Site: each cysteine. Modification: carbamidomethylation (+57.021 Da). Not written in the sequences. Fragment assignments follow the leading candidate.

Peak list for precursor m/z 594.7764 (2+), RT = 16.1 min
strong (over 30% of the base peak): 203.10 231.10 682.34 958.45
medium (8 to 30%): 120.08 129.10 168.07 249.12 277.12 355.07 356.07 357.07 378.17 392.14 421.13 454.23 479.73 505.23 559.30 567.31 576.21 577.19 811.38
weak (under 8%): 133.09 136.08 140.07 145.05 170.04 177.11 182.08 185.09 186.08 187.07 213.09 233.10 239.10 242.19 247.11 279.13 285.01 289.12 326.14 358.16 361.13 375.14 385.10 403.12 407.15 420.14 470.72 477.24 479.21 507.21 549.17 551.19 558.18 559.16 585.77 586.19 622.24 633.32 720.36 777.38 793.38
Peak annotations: immonium F = 120.08, immonium Y = 136.08, y1 = 182.08, a2 = 203.10, b2-H2O = 213.09, b2 = 231.10, y2 = 239.10, IK internal = 242.19, EF-CO internal = 249.12, EF internal = 277.12, y3 = 326.14, EDI internal = 358.16, b3 = 378.17, FED internal = 392.14, y4 = 454.23, y8-H2O 2+ = 470.72, a4 = 479.21, y8 2+ = 479.73, FEDI internal = 505.23, b4 = 507.21, y5 = 567.31, prec-H2O 2+ = 585.77, b5 = 622.24, y6 = 682.34, y7-H2O = 793.38, y7 = 811.38, y8 = 958.45
ID: TEFEDIKSGY, very high, 99%
PTMs: none
Formula: C53H77N11O20
Share of listed intensity explained: 69%
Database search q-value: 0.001
Residues the ladder does not order: T1-E2

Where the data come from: Sample species: Homo sapiens. The sample: strain: A375; material: melanoma cells; genotype: wild type; extract: MHC class I immunopeptides (mild acid elution); method: Orbitrap Astral, data dependent acquisition. No protease step here; the peptides were measured undigested. Precursors were fragmented using HCD.